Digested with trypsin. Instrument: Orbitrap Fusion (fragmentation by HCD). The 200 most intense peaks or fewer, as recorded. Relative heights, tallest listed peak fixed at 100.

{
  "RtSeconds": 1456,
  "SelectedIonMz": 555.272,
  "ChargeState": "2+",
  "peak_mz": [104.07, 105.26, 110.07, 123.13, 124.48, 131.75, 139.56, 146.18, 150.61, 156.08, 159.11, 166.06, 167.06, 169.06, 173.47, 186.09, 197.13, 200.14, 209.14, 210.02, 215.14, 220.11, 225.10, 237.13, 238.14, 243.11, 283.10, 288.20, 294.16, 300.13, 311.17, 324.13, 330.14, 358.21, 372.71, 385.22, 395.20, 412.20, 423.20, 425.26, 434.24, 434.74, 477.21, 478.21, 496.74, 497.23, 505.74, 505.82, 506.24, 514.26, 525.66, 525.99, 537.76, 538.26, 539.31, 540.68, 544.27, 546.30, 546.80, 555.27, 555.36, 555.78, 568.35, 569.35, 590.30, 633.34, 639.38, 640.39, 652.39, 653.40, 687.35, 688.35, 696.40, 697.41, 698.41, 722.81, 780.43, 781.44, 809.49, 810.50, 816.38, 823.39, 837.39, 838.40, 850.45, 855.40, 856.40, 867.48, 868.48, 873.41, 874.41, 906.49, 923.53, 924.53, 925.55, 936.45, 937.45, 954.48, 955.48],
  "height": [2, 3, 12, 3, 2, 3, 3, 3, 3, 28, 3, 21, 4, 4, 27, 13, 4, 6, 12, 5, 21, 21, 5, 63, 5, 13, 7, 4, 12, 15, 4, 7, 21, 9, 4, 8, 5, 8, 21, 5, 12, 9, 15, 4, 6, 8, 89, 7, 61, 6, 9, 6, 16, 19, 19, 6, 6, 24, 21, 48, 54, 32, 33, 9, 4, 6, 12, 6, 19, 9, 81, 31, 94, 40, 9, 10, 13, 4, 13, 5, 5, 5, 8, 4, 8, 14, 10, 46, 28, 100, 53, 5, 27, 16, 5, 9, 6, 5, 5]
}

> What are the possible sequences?
VHGEPLFSSH, 99%

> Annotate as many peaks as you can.
873.41 = y8, 505.74 = y9++, 687.35 = y6, 237.13 = b2, 506.24 = y9++ iso1, 874.41 = y8 iso1, 555.27 = precursor++, 555.78 = precursor++ iso1, 688.35 = y6 iso1, 156.08 = y1, 423.20 = b4, 330.14 = y3, 477.21 = y4, 855.40 = y8-H2O, 243.11 = y2, 294.16 = b3, 209.14 = a2, 110.07 = imm. H, 856.40 = y8-H2O iso1, 936.45 = b9-H2O, 324.13 = int. HGE, 496.74 = y9-H2O++, 937.45 = b9-H2O iso1, 633.34 = b6, 395.20 = a4, 225.10 = y2-H2O, 238.14 = b2 iso1, 478.21 = y4 iso1